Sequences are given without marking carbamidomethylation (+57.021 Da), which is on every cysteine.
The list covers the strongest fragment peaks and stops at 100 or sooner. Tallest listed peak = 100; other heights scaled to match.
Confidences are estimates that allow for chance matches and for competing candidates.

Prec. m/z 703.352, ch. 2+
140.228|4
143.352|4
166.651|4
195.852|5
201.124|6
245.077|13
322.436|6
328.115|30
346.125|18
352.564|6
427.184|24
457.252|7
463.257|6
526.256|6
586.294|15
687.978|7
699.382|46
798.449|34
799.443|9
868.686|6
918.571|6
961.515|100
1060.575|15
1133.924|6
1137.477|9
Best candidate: DETVYVIEANPR (99%)
Chemical formula: C61H96N16O22; Backbone bonds with an ion: 7 of 11; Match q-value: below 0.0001; From protein: Carbamoyl phosphate synthase large chain (carB, A0A0D8FSU5); Protein's organism: Ferrimicrobium acidiphilum; Observed mass: 1404.689 Da
Fragment assignments: 201.124 is int TV | 245.077 is b2 | 328.115 is b3-H2O | 346.125 is b3 | 427.184 is b4-H2O | 457.252 is y4 | 463.257 is int TVYV | 586.294 is y5 | 699.382 is y6 | 798.449 is y7 | 961.515 is y8 | 1060.575 is y9

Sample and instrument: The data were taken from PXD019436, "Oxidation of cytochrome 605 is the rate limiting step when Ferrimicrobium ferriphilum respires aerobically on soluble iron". Sample from Ferrimicrobium acidiphilum DSM 19497. Sample details: strain: DSM 19497; material: cells. Protein digestion was performed with trypsin. Acquired on Orbitrap Fusion with HCD.